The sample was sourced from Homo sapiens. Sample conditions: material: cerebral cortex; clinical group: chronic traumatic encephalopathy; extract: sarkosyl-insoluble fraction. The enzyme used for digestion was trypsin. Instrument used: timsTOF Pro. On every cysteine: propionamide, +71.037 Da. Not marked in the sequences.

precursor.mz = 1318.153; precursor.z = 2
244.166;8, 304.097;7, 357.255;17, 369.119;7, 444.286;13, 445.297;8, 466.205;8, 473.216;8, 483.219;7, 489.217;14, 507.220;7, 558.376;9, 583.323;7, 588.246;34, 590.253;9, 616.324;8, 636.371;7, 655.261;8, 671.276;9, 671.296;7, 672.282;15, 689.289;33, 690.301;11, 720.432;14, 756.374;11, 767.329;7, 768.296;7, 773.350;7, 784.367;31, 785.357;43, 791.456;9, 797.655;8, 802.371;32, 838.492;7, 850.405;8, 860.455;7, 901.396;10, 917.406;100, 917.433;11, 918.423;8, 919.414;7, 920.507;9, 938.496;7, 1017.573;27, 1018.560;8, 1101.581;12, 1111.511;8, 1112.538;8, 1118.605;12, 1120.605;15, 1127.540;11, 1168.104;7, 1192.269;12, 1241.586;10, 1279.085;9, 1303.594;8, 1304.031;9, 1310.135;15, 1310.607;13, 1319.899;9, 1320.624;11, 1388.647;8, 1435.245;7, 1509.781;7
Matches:
1. CENVATLDPINFETPEAYISLPK: 0.99
Modifications: only the fixed ones
Explained intensity: 53%
From protein: Neurexin-3 (NRXN3, Q9Y4C0)
Protein positions: 440-462
Residues whose order the peaks leave open: C1-E2, N3-A5, P9-I10, Y18-I19, P22-K23
Peak identities:
244.17 y2
357.26 y3
444.29 y4
720.43 y6
791.46 y7
920.51 y8
1017.57 y9
1118.61 y10
304.10 b2
588.25 b5
689.29 b6
802.37 b7
917.41 b8
1127.54 b10
1241.59 b11
1388.65 b12
1101.58 y10-NH3
671.28 b6-H2O
784.37 b7-H2O
785.36 b7-NH3